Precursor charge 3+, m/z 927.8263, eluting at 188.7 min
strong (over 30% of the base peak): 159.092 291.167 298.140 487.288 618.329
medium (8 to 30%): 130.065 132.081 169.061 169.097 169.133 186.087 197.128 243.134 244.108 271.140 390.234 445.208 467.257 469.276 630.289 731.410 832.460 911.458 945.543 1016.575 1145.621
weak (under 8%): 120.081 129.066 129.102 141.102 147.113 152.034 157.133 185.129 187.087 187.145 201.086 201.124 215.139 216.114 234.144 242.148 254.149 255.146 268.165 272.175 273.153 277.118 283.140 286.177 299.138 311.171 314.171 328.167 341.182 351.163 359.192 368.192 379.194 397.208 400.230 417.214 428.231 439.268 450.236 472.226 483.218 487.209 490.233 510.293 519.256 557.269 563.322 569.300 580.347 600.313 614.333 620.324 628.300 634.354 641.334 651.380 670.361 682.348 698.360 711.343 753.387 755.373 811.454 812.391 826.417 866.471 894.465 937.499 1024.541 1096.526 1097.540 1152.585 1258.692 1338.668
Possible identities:
  GQPAEFPVNGVIAGWIEALTLMPVGSK 0.99
Calculated mass: 2780.4571 Da | Bond coverage: 17 of 26 | Organism: Proteus mirabilis | Precursor neutral mass: 2780.457 Da
Fragment matches: imm F at 120.081, int. AG at 129.066, y1-H2O at 129.102, int. PA-CO at 141.102, y1 at 147.113, int. IA-CO at 157.133, imm W at 159.092, b2-NH3 at 169.061, int. PA at 169.097, int. PV-CO at 169.133, int. IA at 185.129, b2 at 186.087, int. LT-CO at 187.145, int. PV at 197.128, int. AE at 201.086, int. LT at 215.139, int. GW-CO at 216.114, y2 at 234.144, int. IAG at 242.148, int. IE at 243.134, int. GW at 244.108, int. PVG at 254.149, a3 at 255.146, int. ALT-H2O at 268.165, int. VNG at 271.140, y3-H2O at 273.153, int. EF at 277.118, b3 at 283.140, int. ALT at 286.177, y3 at 291.167, int. PAE at 298.140, int. PVN at 311.171, int. IEA at 314.171, int. MPV at 328.167, int. PVGS at 341.182, int. PVNG at 368.192, y4 at 390.234, int. IAGW at 428.231, int. PAEF at 445.208, y5-H2O at 469.276, b5 at 483.218, y5 at 487.288, int. PVNGVI at 580.347, y6-H2O at 600.313, y6 at 618.329, b6 at 630.289, y7 at 731.410, b8 at 826.417, y8 at 832.460, y9 at 945.543, y10 at 1016.575, y11 at 1145.621, y12 at 1258.692

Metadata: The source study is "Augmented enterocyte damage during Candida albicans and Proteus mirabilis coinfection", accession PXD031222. Species listed for the study: Candida albicans and Proteus mirabilis HI4320. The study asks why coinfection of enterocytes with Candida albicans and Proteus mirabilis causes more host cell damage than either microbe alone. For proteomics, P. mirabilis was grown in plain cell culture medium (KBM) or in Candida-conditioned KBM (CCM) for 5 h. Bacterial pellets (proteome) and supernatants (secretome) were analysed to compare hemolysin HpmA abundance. Sample details: strain: HI4320; medium: KBM cell culture medium; treatment: none (unconditioned medium); time: 5 h. The proteins were cleaved with trypsin. The mass spectrometer used for acquisition was Q Exactive HF.